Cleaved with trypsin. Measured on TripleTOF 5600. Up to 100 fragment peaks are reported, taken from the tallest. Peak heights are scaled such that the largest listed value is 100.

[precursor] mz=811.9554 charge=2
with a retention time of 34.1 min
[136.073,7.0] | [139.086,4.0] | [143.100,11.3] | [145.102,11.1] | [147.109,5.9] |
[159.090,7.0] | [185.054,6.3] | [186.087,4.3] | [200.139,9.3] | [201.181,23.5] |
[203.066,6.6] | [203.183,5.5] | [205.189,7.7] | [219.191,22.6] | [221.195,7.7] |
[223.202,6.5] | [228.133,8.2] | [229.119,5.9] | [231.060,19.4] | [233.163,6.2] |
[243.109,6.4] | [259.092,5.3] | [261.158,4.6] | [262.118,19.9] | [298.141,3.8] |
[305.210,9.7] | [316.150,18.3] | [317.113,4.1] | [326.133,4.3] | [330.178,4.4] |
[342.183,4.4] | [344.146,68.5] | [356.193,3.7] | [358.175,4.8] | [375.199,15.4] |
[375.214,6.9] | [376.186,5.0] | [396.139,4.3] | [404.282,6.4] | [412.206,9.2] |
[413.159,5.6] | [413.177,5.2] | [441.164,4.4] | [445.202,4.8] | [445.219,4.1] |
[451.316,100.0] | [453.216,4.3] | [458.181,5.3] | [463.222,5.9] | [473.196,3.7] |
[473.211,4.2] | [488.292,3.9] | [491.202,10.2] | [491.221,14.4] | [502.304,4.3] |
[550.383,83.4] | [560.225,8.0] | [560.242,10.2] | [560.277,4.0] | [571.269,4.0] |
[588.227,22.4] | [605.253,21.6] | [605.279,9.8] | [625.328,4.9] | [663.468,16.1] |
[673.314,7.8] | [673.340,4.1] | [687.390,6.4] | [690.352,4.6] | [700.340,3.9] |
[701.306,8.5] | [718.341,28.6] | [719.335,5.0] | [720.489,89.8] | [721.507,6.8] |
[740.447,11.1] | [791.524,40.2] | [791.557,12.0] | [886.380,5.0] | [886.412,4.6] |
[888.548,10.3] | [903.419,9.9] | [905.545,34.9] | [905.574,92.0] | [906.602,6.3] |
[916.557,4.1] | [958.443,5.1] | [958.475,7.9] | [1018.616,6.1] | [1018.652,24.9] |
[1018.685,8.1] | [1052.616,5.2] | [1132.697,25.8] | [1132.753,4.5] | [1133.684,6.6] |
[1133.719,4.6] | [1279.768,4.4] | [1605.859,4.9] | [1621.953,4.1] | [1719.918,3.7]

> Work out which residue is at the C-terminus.
K, that is, lysine.

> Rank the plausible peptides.
DDLFNINAGIVK[iTRAQ8plex]
Confidence: 0.99

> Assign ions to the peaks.
186.087 [int(NA)], 200.139 [int(NI-CO)], 203.066 [a2], 228.133 [int(NI)], 229.119 [int(DL)], 231.060 [b2], 233.163 [int(LF-CO)], 243.109 [int(NAG)], 261.158 [int(LF)], 262.118 [int(FN)], 305.210 [whole tag], 316.150 [a3], 326.133 [b3-H2O], 344.146 [b3], 356.193 [int(INAG)], 375.199 [int(LFN)], 376.186 [int(DLF)], 451.316 [y1], 473.196 [b4-H2O], 550.383 [y2], 588.227 [b5-NH3], 605.253 [b5], 663.468 [y3], 701.306 [b6-NH3], 718.341 [b6], 720.489 [y4], 791.524 [y5], 886.380 [b8-NH3], 888.548 [y6-NH3], 903.419 [b8], 905.574 [y6], 1018.652 [y7], 1132.697 [y8], 1279.768 [y9]